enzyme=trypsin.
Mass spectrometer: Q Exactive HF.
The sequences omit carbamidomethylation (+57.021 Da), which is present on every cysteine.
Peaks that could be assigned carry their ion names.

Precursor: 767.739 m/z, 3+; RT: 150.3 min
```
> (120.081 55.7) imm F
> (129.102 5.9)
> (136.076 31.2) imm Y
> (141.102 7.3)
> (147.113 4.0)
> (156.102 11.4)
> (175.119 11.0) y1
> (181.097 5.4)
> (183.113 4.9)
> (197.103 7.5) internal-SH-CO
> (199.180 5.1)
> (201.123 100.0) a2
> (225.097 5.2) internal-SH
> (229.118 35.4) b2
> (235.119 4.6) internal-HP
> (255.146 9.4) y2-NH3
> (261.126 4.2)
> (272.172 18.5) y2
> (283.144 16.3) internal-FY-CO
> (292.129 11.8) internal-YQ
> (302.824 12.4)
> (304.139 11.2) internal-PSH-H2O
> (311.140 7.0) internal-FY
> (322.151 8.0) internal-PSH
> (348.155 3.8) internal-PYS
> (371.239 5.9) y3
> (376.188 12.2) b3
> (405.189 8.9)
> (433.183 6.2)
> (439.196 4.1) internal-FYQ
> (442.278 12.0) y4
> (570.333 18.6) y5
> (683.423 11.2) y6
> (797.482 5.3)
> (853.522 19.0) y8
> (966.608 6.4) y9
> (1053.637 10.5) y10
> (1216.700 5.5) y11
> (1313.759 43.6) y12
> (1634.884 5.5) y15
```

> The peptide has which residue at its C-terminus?
Arginine (R)

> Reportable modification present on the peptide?
No, none to report.

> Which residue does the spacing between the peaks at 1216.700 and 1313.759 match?
Spacing 97.059 -> proline (P), residue mass 97.053.

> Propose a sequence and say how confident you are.
DIFYQPSHPYSIGLLQAVPR
Confidence: confident

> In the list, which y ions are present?
y1, y2, y3, y4, y5, y6, y8, y9, y10, y11, y12 and y15.

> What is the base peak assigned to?
Identity of m/z 201.123: a2 - the first 2 residues (DI), charge 1+, minus CO.

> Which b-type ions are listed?
b2 and b3.

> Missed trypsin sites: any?
Zero missed sites.